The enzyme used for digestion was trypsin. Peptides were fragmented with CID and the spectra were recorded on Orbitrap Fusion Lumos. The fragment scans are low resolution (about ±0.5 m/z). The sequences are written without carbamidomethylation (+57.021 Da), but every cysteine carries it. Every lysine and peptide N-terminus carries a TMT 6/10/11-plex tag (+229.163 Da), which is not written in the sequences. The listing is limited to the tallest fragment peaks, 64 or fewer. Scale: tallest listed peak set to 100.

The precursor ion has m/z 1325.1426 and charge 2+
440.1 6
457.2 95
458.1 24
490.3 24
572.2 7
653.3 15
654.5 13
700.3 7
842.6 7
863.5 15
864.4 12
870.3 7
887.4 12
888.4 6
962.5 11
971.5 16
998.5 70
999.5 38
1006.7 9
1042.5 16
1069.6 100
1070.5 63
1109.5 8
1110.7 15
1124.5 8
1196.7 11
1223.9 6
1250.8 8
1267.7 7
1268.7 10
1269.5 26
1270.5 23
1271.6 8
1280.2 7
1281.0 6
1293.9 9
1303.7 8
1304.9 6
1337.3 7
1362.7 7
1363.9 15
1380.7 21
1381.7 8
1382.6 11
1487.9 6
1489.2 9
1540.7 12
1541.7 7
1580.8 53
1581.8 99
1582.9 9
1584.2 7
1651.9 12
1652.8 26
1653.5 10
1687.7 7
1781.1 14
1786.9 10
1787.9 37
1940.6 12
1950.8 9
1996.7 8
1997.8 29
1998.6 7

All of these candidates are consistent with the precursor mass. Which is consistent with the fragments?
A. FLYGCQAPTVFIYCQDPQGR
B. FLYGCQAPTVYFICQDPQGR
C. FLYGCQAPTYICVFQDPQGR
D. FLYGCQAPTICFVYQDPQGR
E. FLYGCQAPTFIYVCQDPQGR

D (FLYGCQAPTICFVYQDPQGR). The matched b and y ions number 13 for A, 13 for B, 13 for C, 21 for D and 13 for E.

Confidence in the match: high
Assigned peaks: 457.2 y4 | 572.2 y5 | 700.3 y6 | 863.5 y7 | 962.5 y8 | 1109.5 y9 | 1269.5 y10 | 1382.6 y11 | 1580.8 y13 | 1651.9 y14 | 490.3 b2 | 653.3 b3 | 870.3 b5 | 998.5 b6 | 1069.6 b7 | 1267.7 b9 | 1380.7 b10 | 1540.7 b11 | 1687.7 b12 | 1786.9 b13 | 440.1 y4-NH3 | 1362.7 b10-H2O | 458.1 y4 isotope | 999.5 b6 isotope | 1070.5 b7 isotope | 1270.5 y10 isotope | 1381.7 b10 isotope | 1541.7 b11 isotope